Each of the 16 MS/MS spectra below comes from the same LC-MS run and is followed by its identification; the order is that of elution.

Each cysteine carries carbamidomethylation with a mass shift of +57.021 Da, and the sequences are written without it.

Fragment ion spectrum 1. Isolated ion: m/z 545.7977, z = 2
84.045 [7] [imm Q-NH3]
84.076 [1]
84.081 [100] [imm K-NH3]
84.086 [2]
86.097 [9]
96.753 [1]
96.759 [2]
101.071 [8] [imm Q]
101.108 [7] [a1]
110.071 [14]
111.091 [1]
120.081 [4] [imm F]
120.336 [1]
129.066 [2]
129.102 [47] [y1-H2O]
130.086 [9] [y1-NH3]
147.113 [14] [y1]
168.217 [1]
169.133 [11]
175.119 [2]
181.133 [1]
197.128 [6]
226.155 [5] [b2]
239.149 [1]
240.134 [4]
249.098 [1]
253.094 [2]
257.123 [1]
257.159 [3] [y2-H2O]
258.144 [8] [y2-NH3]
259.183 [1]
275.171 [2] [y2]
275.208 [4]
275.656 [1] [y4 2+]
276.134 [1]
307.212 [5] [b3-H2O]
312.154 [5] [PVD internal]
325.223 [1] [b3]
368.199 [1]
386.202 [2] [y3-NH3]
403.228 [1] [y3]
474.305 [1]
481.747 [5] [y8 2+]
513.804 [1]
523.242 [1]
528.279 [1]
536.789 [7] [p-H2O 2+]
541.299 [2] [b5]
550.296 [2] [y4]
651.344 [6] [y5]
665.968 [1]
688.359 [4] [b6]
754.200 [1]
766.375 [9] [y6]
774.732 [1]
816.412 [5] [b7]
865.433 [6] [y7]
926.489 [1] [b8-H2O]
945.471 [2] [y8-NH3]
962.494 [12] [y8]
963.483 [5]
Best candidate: KPVDTFQQK
ID confidence: 0.99
Source protein: phosphoglucomutase (alpha-D-glucose-1,6-bisphosphate-dependent) (TRIADDRAFT_29275, B3S4S6)
Residues the ladder does not order: none

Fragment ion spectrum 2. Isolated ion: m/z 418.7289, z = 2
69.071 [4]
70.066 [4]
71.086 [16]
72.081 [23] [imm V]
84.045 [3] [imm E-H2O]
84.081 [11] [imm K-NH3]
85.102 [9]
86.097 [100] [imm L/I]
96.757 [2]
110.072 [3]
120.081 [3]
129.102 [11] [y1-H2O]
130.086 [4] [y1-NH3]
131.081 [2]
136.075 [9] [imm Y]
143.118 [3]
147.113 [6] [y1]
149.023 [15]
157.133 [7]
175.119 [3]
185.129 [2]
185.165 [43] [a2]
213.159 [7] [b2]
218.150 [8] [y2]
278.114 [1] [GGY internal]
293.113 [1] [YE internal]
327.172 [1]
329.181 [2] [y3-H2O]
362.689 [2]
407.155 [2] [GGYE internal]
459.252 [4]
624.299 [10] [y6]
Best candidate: IVGGYEAK
ID confidence: 0.90
Source protein: Peptidase S1 domain-containing protein (TRIADDRAFT_63128, B3S5K1)
Residues the ladder does not order: I1-V2, G3-E6

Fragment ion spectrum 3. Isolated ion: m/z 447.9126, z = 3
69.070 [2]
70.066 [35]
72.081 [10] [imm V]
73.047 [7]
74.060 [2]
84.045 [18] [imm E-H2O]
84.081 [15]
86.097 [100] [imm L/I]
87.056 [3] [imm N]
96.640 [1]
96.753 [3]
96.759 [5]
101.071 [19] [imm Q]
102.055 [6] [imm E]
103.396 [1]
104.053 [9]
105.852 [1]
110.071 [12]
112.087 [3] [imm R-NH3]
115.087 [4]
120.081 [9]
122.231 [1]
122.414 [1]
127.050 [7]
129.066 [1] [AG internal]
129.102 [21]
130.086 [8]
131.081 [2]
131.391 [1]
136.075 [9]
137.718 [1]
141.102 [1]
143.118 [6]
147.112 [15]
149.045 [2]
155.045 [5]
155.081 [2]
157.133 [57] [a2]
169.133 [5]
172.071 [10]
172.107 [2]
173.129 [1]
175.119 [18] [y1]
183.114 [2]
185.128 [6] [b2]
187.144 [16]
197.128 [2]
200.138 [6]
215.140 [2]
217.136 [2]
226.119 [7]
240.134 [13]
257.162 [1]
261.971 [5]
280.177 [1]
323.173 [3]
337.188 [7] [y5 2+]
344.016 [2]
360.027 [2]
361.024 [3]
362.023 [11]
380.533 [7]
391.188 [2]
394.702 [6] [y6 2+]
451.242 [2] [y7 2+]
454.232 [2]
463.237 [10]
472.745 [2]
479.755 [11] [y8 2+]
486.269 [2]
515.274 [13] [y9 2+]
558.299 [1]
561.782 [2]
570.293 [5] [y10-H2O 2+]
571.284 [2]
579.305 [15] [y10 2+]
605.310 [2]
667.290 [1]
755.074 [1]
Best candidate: AIQAGLDRVNER
ID confidence: 0.99
Source protein: long-chain-fatty-acid--CoA ligase (TRIADDRAFT_49993, B3RRR3)
Residues the ladder does not order: A1-I2, R8-E11

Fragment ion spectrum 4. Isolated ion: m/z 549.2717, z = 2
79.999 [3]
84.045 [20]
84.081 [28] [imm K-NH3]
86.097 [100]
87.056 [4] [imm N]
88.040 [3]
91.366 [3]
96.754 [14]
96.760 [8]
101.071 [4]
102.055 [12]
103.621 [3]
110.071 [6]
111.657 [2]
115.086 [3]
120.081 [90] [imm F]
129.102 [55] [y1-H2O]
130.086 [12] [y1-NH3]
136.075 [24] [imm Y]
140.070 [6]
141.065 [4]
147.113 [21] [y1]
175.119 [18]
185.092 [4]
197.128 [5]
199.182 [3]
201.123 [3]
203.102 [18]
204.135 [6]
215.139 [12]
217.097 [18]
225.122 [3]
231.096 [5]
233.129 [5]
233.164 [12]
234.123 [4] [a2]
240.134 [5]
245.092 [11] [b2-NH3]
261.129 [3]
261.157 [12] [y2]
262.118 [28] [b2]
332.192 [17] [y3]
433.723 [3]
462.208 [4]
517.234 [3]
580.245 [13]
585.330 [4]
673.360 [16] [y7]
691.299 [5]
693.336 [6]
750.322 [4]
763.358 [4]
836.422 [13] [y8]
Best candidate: FNYGNAVANK
ID confidence: 0.99
Source protein: AB hydrolase-1 domain-containing protein (TRIADDRAFT_55453, B3RUY0)
Residues the ladder does not order: F1-N2, G4-V7

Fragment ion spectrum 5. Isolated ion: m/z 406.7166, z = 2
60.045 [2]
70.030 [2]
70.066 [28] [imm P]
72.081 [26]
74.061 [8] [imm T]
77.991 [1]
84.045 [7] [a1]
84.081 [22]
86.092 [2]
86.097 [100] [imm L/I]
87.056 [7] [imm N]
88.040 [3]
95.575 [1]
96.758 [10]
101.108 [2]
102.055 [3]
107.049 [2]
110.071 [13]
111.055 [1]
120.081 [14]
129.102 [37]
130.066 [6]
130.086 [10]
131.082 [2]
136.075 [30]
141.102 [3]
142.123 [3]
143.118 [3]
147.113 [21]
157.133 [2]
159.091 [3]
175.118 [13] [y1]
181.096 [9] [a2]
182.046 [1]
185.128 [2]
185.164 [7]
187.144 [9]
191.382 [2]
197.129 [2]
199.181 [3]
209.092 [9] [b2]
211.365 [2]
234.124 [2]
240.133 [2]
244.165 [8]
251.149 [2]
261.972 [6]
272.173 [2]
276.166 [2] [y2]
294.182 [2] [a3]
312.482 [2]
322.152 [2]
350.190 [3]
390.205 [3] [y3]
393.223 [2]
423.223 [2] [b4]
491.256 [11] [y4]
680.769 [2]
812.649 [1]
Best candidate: [Gln->pyro-Glu]-QPLTNTR
ID confidence: 0.98
Source protein: Lipocalin/cytosolic fatty-acid binding domain-containing protein (TRIADDRAFT_64164, B3S4H0)
Residues the ladder does not order: Q1-P2

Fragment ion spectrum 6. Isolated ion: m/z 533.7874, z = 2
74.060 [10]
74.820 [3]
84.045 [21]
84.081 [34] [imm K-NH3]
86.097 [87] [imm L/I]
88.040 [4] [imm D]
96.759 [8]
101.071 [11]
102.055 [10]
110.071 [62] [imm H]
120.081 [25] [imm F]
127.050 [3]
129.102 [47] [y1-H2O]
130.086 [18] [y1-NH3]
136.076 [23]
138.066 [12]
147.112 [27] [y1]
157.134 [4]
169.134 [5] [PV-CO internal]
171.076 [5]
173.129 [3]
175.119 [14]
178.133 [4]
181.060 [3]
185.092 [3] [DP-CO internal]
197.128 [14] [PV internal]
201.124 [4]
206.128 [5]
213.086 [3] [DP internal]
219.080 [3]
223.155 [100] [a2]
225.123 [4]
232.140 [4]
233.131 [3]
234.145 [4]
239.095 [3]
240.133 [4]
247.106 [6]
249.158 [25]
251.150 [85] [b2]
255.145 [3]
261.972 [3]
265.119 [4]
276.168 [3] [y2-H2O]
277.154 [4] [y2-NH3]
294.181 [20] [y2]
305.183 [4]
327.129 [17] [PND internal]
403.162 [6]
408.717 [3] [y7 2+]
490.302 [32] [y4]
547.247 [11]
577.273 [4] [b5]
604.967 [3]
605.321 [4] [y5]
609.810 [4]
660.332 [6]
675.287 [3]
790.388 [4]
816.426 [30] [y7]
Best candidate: HLPNDPVFK
ID confidence: 0.99
Source protein: Citrate synthase (TRIADDRAFT_54073, B3RR13)
Residues the ladder does not order: H1-L2, P3-N4, P6-V7

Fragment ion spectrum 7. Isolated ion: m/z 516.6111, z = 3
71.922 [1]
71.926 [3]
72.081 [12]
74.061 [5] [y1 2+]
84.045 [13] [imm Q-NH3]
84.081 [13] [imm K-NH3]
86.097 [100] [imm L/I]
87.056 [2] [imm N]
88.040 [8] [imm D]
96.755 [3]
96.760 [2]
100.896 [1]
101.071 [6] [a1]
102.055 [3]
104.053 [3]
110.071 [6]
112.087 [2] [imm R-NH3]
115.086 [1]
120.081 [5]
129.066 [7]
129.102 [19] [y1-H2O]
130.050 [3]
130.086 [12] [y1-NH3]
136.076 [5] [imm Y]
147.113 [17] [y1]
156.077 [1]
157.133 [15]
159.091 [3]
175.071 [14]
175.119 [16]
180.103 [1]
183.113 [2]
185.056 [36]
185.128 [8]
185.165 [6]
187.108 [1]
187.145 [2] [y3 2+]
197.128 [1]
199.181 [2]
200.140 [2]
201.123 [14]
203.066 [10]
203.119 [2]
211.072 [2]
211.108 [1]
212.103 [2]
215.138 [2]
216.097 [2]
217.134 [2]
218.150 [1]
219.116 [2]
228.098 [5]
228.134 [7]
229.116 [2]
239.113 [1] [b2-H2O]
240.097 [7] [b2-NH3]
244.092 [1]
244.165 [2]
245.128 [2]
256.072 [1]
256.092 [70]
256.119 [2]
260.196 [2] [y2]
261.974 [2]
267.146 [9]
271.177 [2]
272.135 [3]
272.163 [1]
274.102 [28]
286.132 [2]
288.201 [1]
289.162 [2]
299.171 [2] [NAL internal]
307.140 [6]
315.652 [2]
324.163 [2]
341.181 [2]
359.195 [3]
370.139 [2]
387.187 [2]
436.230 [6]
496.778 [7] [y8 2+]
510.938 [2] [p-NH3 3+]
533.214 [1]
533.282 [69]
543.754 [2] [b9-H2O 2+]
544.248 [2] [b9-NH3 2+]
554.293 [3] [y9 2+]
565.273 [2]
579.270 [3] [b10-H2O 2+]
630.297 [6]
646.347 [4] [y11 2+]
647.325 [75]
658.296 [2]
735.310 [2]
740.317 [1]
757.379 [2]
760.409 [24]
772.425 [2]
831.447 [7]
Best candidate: QQALDDRYNALLK
ID confidence: 0.95
Source protein: SH3 domain-containing protein (TRIADDRAFT_59818, B3S6I6)
Residues the ladder does not order: A3-L4, D6-A10
Likely also present: DSAINPFNR (2+, m/z 517.26): y1 (175.119), b2 (203.066), b3 (274.102), y2 (289.162), b4 (387.187), y3 (436.230), y4 (533.282), y5 (647.325), y6 (760.409), y7 (831.447)

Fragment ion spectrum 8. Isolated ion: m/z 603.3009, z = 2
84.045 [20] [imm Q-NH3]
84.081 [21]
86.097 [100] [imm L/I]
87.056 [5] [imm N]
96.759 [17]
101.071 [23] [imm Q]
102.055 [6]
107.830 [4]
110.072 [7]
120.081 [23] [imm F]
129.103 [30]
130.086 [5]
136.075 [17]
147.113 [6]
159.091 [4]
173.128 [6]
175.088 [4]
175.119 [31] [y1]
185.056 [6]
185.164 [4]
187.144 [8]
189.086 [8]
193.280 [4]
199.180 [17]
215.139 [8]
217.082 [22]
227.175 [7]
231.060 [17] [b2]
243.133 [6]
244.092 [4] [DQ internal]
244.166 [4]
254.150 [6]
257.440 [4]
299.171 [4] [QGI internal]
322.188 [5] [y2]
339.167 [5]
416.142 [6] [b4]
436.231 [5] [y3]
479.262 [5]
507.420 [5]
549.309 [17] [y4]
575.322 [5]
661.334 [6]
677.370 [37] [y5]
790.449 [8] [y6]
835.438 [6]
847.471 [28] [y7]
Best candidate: DDQGIQLNFR
ID confidence: 0.99
Source protein: Neutral alpha-glucosidase AB (TRIADDRAFT_37096, B3RJS4)
Residues the ladder does not order: none

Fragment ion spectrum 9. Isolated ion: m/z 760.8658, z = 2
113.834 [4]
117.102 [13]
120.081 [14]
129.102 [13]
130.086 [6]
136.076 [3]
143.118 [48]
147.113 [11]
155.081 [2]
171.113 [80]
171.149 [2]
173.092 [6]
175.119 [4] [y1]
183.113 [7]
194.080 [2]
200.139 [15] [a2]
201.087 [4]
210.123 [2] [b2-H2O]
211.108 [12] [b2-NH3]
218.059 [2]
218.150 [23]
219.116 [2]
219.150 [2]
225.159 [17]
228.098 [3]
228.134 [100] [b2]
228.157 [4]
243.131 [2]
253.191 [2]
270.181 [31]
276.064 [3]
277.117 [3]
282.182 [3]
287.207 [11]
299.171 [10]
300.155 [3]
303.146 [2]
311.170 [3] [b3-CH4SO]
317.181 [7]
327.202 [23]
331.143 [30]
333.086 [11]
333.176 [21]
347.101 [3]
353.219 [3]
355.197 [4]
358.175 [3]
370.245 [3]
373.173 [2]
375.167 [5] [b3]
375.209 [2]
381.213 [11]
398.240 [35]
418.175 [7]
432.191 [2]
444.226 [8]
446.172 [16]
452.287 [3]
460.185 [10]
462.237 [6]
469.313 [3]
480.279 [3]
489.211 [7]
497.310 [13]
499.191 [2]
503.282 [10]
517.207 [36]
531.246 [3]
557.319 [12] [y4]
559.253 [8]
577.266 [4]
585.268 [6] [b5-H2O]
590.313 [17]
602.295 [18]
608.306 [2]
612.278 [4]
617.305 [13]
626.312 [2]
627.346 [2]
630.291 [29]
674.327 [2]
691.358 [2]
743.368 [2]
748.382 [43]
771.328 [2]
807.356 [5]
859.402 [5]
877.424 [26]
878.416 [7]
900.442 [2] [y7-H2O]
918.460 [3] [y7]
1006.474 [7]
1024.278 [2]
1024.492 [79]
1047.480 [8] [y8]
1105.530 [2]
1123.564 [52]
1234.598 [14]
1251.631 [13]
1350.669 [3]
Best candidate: INM[Oxidation]VEVM[Oxidation]DPWVR
ID confidence: 0.90
Source protein: Aminopeptidase (TRIADDRAFT_36517, B3S7T8)
Residues the ladder does not order: I1-N2, V6-D8, P9-V11
Likely also present: AVVQVFEGTSGIDAK (2+, m/z 760.90): y1 (147.113), b2 (171.113), y2 (218.150), b3 (270.181), y3 (333.176), b4 (398.240), b5 (497.310), y5 (503.282), y6 (590.313), y7 (691.358), y8 (748.382), y9 (877.424), y10 (1024.492), y11 (1123.564)

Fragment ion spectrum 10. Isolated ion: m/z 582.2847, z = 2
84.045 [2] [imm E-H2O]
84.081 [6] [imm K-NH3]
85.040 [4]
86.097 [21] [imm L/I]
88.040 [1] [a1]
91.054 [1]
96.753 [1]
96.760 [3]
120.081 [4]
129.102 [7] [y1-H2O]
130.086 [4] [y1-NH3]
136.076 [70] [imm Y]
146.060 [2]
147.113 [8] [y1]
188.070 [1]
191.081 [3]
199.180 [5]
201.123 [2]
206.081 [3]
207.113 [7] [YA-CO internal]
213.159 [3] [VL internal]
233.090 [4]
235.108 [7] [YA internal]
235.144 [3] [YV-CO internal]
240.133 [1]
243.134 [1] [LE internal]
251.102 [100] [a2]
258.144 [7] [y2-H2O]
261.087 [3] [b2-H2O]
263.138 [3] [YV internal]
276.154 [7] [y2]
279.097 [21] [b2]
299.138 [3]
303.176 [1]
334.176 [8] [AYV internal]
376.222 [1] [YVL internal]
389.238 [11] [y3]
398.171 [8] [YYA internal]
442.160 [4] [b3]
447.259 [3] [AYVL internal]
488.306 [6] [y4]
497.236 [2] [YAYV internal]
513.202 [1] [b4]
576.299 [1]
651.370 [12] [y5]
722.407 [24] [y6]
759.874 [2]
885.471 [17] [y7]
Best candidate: DYYAYVLEK
ID confidence: 0.99
Residues the ladder does not order: D1-Y2

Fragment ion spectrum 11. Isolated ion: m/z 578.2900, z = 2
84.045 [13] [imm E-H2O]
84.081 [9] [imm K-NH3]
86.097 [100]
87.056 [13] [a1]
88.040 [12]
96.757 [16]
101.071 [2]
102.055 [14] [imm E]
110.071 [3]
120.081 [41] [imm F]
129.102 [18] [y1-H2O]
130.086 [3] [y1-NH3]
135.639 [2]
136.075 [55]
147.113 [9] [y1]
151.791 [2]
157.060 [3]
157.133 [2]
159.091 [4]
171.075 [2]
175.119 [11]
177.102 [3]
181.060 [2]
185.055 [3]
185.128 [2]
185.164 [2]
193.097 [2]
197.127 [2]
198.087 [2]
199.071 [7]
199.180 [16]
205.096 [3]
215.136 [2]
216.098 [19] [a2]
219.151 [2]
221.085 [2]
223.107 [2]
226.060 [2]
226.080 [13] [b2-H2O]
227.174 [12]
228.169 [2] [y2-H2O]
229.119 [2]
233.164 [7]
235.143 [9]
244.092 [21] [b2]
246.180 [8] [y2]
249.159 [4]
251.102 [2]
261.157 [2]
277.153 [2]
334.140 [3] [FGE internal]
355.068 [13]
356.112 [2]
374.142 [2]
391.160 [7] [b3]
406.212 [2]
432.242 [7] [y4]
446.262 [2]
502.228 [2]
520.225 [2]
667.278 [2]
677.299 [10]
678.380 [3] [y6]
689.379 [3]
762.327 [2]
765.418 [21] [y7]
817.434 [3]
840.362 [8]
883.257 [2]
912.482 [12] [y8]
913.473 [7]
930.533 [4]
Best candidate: NEFSVFGEVK
ID confidence: 0.99
Source protein: Uncharacterized protein (TRIADDRAFT_64182, B3S4P9)
Residues the ladder does not order: N1-E2, V5-F6, G7-E8

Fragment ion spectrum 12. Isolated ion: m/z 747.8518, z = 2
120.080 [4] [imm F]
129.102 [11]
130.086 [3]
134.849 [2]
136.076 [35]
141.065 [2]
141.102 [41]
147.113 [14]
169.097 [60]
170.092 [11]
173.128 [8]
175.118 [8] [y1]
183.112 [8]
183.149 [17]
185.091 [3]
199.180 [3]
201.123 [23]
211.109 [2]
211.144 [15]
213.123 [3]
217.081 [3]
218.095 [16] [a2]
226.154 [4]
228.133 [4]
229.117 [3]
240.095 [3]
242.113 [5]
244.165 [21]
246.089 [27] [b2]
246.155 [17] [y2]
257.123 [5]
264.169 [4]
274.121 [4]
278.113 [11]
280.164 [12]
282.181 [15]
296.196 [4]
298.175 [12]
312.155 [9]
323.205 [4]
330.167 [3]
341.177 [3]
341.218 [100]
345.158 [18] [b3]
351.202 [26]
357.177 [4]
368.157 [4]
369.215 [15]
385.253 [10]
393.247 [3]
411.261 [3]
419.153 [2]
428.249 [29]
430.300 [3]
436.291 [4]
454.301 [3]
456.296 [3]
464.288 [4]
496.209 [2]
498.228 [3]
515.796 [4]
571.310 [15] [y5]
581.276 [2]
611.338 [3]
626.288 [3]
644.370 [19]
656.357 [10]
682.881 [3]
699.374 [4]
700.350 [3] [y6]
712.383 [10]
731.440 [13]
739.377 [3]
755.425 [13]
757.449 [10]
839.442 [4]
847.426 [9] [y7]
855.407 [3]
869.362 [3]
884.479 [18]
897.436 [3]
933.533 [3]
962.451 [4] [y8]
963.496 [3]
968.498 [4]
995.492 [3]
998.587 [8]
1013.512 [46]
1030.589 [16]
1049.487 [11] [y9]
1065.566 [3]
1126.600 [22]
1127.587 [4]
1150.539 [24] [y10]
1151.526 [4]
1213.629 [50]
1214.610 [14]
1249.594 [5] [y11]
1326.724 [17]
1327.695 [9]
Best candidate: NMVTSDFEPLDAR
ID confidence: 0.90
Source protein: Aminopeptidase (TRIADDRAFT_36517, B3S7T8)
Residues the ladder does not order: N1-M2, P9-D11
Likely also present: APLSIEEVEVSPPK (2+, m/z 747.91): y1 (147.113), b2 (169.097), y2 (244.165), b3 (282.181), y3 (341.218), y4 (428.249), b6 (611.338), y6 (656.357), y7 (755.425), b8 (839.442), y9 (1013.512), y11 (1213.629)

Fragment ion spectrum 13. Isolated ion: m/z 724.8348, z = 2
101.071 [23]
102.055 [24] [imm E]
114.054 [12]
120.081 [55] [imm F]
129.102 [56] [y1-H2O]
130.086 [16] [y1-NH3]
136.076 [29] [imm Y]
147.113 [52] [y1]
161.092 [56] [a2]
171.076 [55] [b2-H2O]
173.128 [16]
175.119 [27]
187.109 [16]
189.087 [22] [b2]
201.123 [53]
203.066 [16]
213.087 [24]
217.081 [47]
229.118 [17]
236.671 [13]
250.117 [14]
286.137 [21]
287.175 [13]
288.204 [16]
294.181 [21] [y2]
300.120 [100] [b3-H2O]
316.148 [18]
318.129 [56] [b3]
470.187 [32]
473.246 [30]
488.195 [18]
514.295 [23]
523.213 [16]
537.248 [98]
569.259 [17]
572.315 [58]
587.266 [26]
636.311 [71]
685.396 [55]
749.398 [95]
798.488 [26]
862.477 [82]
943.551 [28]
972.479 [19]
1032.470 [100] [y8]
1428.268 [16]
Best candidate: TSEVSEMDYLFK
ID confidence: 0.90
Source protein: Acyl-CoA dehydrogenase family member 11 (TRIADDRAFT_22230, B3RRY6)
Residues the ladder does not order: T1-S2, S5-L10
Likely also present: SDIGDVILVGGM[Oxidation]TR (2+, m/z 724.87): y1 (175.119), b2 (203.066), b3 (316.148), b5 (488.195), y5 (537.248), b6 (587.266), y6 (636.311), y7 (749.398), y8 (862.477)

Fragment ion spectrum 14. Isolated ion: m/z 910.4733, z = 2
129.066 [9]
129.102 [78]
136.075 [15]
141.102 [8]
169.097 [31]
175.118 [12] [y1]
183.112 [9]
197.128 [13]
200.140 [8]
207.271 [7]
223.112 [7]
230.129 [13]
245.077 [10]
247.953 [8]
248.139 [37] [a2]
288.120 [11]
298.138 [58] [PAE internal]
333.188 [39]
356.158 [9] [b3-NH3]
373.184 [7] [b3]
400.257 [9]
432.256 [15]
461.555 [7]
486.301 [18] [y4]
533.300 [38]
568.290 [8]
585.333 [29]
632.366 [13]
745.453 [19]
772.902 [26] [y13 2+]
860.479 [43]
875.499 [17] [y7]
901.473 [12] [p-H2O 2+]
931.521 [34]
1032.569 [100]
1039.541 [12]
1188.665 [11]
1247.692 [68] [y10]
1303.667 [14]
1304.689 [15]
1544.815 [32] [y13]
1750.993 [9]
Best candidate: QFPAEPFQFIEPTLR
ID confidence: 0.90
Source protein: Aspartate--tRNA ligase, cytoplasmic (TRIADDRAFT_56497, B3RYB0)
Residues the ladder does not order: Q1-F2, A4-E5, P6-Q8, F9-E11, P12-L14

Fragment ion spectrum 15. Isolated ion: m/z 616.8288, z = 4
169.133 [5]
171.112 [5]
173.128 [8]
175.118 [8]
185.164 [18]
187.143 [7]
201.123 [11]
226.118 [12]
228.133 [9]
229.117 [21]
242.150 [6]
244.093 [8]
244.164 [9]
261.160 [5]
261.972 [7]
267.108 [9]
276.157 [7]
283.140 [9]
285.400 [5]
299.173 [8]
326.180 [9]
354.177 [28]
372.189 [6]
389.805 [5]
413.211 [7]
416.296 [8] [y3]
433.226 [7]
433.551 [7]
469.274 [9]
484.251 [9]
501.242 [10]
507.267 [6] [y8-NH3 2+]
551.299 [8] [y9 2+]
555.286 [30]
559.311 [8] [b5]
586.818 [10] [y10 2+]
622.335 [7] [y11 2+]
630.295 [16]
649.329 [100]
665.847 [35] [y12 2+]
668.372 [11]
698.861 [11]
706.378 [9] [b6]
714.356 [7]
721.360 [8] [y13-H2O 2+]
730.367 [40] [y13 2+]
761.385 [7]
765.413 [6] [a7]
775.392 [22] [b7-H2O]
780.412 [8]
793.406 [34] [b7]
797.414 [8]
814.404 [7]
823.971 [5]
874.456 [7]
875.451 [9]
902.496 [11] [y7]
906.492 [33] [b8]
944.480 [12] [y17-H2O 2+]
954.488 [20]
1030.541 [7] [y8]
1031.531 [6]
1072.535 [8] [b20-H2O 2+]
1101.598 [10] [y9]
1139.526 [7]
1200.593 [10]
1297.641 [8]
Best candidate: KITTDFSIVESAAAQDEEILRK
ID confidence: 0.99
Source protein: Arf-GAP domain-containing protein (TRIADDRAFT_64381, B3SC19)
Residues the ladder does not order: K1-D5, D16-I19, L20-K22

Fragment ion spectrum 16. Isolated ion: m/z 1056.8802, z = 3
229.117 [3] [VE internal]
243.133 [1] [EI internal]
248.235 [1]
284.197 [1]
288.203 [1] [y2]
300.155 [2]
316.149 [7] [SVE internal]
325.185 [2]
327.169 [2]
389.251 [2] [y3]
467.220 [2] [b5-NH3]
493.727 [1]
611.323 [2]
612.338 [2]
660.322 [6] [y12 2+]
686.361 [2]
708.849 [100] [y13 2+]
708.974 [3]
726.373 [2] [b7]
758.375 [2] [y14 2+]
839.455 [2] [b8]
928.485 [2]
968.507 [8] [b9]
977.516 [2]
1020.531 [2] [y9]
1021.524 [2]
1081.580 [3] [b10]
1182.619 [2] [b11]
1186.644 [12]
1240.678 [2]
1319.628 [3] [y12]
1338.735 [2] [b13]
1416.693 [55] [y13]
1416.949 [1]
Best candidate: GQGLQEILELTGVSVEVPPSDSNSETITLR
ID confidence: 0.90
Source protein: K Homology domain-containing protein (TRIADDRAFT_26766, B3S083)
Residues the ladder does not order: G1-I7, G12-V13, S14-E16, P19-D21, S22-I27, L29-R30

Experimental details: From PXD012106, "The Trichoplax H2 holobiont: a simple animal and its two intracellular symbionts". The sample originates from Trichoplax sp. H2. Recorded for this sample: material: whole animals. The proteins underwent trypsin digestion. Setup: Q Exactive, HCD.